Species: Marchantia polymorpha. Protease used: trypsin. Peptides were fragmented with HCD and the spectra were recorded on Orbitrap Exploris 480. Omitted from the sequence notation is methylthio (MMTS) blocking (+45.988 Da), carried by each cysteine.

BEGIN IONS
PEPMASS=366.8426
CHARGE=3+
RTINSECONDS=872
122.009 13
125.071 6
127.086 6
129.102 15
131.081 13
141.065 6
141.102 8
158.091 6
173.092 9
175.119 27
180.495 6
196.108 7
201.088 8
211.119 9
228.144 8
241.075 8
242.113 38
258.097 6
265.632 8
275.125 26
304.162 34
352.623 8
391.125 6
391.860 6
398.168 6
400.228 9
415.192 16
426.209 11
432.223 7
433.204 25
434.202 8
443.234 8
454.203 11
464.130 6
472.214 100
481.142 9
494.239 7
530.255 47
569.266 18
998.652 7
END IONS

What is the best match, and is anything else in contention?
AREDPPEER 99%

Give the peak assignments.
175.12 y1, 304.16 y2, 433.20 y3, 530.26 y4, 265.63 y4++, 228.14 b2, 472.21 b4, 569.27 b5, 158.09 y1-NH3, 415.19 y3-H2O, 211.12 b2-NH3, 454.20 b4-H2O

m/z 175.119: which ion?
You are looking at y1 at m/z 175.119, which corresponds to the last residue (R), charge 1+.

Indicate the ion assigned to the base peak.
The identity of the m/z 472.214 peak is b4: the first 4 residues (ARED), charge 1+.

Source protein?
CHD3-type chromatin-remodeling factor PICKLE (AXG93_3104s1030, A0A176WQC4), residues 1213 to 1221 (other genes whose proteins hold it: 1).